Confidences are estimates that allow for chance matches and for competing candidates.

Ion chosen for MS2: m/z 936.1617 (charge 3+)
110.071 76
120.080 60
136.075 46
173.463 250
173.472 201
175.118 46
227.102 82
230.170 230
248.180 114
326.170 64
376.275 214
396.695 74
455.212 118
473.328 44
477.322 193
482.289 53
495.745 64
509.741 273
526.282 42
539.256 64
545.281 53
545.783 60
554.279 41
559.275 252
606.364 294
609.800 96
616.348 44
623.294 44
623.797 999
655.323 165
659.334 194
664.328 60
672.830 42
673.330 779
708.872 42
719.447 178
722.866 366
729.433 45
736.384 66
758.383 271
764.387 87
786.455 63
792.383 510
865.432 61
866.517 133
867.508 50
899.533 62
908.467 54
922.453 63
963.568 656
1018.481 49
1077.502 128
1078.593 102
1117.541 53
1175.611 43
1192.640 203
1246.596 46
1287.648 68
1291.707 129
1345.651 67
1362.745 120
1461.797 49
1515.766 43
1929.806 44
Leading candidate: [+229.1629]-NAQ[-17.0265]EHPEVEVVAVNDPFIETK[+229.1629]
Conf.: possible
Other candidates: [+229.1629]-N[-17.0265]AQEHPEVEVVAVNDPFIETK[+229.1629] (unlikely)
Localization is not certain.
Precursor neutral mass: 2805.463 Da
Peak annotations under the best match:
b9++: 623.797
b10++: 673.330
y6: 963.568
b5: 792.383
b11++: 722.866
y3: 606.364
b7++: 509.741
b12++: 758.383
b8++: 559.275
whole tag: 230.170
y1: 376.275
y8: 1192.640
y2: 477.322
y4: 719.447
b4: 655.323
y5: 866.517
y9: 1291.707
y10: 1362.745
int(PEVE): 455.212
y7: 1078.593
a5: 764.387
int(PE): 227.102
immonium H: 110.071
b5++: 396.695
b10: 1345.651
int(PEV): 326.170
b15++: 922.453
immonium F: 120.080
b10-H2O++: 664.328
y6++: 482.289
b8: 1117.541
b7: 1018.481
b9: 1246.596
b12: 1515.766
y8-NH3: 1175.611
b3: 526.282
int(PEVEV): 554.279

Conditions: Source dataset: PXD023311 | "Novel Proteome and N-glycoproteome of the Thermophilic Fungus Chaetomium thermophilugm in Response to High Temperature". Sample organism: Thermochaetoides thermophila. Conditions of this sample: strain: CGMCC 3.17990; material: mycelium; medium: CCM medium; time: 3 days growth; temperature: 30, 50 and 55 °C mixed in one TMT set; fraction: 5. Proteolysis was carried out with trypsin. The instrument in this experiment was Q Exactive Plus; ions were fragmented by HCD.